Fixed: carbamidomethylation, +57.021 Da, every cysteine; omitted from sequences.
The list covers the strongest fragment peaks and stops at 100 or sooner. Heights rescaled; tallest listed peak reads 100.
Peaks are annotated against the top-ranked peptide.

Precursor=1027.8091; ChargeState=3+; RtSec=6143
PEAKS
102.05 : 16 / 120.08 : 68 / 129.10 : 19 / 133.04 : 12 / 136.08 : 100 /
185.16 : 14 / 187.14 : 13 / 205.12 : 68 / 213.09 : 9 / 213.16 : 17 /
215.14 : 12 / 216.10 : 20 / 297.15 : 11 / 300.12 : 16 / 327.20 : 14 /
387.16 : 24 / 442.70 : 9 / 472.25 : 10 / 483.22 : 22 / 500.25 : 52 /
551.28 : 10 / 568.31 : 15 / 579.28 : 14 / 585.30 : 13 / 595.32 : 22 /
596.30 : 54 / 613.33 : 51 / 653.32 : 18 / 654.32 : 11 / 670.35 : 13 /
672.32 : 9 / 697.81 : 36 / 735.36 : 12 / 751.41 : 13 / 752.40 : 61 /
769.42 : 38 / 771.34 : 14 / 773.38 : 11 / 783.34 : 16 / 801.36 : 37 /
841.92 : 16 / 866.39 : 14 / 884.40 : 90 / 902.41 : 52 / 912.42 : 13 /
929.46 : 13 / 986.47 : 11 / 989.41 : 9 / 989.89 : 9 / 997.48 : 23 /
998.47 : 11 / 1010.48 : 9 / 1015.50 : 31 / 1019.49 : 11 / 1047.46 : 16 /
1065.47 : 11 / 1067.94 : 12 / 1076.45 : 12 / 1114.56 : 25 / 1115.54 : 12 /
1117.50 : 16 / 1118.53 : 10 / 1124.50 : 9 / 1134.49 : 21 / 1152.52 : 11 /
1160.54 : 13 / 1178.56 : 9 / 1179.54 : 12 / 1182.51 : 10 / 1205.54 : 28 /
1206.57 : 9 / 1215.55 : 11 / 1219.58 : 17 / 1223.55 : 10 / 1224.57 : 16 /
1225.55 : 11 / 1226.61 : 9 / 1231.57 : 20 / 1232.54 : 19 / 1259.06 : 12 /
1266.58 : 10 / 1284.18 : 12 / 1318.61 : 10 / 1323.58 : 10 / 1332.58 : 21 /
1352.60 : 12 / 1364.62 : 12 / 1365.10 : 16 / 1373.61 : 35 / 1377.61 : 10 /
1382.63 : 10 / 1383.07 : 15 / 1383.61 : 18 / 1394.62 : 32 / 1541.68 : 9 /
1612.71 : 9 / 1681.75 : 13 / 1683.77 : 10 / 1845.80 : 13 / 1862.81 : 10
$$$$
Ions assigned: y_2 (205.12), y_11 (1219.58), y_13(2+) (735.36), b_2 (216.10), b_4 (387.16), b_5 (500.25), b_6 (613.33), b_7 (670.35), b_8 (769.42), b_9 (929.46), b_10 (986.47), b_11 (1117.50), b_12 (1231.57), b_13 (1394.62), b_14 (1541.68), b_15 (1612.71), b_17 (1862.81), b_25(2+) (1382.63), b_5-17 (483.22), b_6-18 (595.32), b_6-17 (596.30), b_7-17 (653.32), b_8-18 (751.41), b_8-17 (752.40), b_9-17 (912.42), b_13-17 (1377.61), b_16-18 (1681.75), b_17-17 (1845.80), b_22-17(2+) (1215.55), b_23-17(2+) (1259.06), b_24-17(2+) (1323.58), b_25-18(2+) (1373.61), a_5 (472.25), int(LV-28) (185.16), int(TL-28) (187.14), int(LV) (213.16), int(TL) (215.14), int(PTK) (327.20), int(PTKEES) (672.32), immonium E (102.05), immonium F (120.08), immonium C(cam) (133.04), immonium Y (136.08)
Candidate: NTGNLLGVCGMNYFASYPTKEESETLVS, probability 0.99
Precursor error: -1.7 ppm
Explained intensity: 52%
Backbone bonds with an ion: 16 of 27
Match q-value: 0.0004
Cleavage: one end was not made by the enzyme
Order taken from the database: N1-T2, G3-N4, S16-Y17, P18-T25, V27-S28

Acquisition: Sample conditions: material: tempeh; extract: SDS lysate, S-Trap tryptic peptides. Protease used: trypsin. Recorded with HCD fragmentation (instrument: Orbitrap Exploris 480).